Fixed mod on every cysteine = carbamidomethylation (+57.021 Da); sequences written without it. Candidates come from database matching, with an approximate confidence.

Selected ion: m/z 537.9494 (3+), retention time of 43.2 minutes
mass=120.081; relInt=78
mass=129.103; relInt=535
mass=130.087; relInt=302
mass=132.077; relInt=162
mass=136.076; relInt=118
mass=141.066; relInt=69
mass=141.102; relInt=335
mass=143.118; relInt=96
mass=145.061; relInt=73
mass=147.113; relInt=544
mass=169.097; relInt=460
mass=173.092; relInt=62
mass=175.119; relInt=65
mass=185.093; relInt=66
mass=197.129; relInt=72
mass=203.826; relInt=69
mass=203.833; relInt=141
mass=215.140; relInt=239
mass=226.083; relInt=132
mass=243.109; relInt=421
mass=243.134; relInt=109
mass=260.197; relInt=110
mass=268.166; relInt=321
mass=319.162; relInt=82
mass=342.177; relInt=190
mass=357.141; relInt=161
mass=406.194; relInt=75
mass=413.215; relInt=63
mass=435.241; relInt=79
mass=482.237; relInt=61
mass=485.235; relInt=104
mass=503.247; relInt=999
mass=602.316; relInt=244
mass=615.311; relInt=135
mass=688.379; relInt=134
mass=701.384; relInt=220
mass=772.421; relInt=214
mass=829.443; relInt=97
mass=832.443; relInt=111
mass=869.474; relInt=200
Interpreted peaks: 147.113 -> y1 +K, 319.162 -> y3 +GD, 406.194 -> y4 +S, 503.247 -> y5 +P, 602.316 -> y6 +V, 701.384 -> y7 +V, 772.421 -> y8 +A, 869.474 -> y9 +P, 435.241 -> y9 2+, 243.109 -> b2 +NQ, 342.177 -> b3 +V, 129.103 -> y1-H2O, 130.087 -> y1-NH3, 485.235 -> y5-H2O, 226.083 -> b2-NH3, 141.102 -> int(AP-CO), 145.061 -> int(SG), 169.097 -> int(AP), 173.092 -> int(TA), 185.093 -> int(PS), 197.129 -> int(VP), 268.166 -> int(PAV), 357.141 -> int(PSGD)
Candidate sequences:
1. NQVTAASAPAVVPSGDK, 99%
Molecular formula: C68H114N20O25
Calculated monoisotopic mass: 1610.8264 Da
Mass error: -0.0 ppm
Share of listed intensity explained: 76%
Measured neutral mass: 1610.826 Da

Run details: The digest was prepared with trypsin. Spectra were acquired on Q Exactive.